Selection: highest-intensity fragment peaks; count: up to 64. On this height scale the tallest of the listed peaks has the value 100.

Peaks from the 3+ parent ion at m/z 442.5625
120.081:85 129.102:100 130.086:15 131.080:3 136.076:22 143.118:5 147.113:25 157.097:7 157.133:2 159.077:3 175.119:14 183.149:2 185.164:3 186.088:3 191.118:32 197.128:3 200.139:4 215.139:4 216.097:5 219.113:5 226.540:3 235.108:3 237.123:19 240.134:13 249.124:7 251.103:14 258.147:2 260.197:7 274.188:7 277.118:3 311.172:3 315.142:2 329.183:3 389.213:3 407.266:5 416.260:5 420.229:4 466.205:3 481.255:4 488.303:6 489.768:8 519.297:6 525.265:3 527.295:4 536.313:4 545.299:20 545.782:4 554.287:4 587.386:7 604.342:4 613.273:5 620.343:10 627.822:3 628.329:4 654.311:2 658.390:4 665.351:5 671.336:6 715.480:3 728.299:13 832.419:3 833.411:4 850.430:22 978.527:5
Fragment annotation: imm(F) at 120.081; y1-H2O at 129.102; y1-NH3 at 130.086; y1 at 147.113; a2 at 191.118; b2 at 219.113; y2 at 260.197; y3 at 407.266; y8-NH3²⁺ at 481.255; y8²⁺ at 489.768; y4 at 536.313; y9²⁺ at 554.287; y10²⁺ at 627.822; y10²⁺ 13C at 628.329; y5 at 665.351; y7-H2O at 832.419; y7-NH3 at 833.411; y7 at 850.430; y8 at 978.527
What it could be: {"AFEKGQEEFLK": "99%"}
Modified residues: none
Calculated mass: 1324.6663 Da
Precursor mass error: -0.5 ppm
Neutral mass: 1324.666 Da
Order not fixed by the main ion series: G5-Q6

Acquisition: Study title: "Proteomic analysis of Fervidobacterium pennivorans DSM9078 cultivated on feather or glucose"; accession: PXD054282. The sample was prepared from Fervidobacterium pennivorans DSM 9078. Sample details: strain: DSM 9078; genome: CP003260. Proteins were digested with trypsin. Spectra from Orbitrap Exploris 480.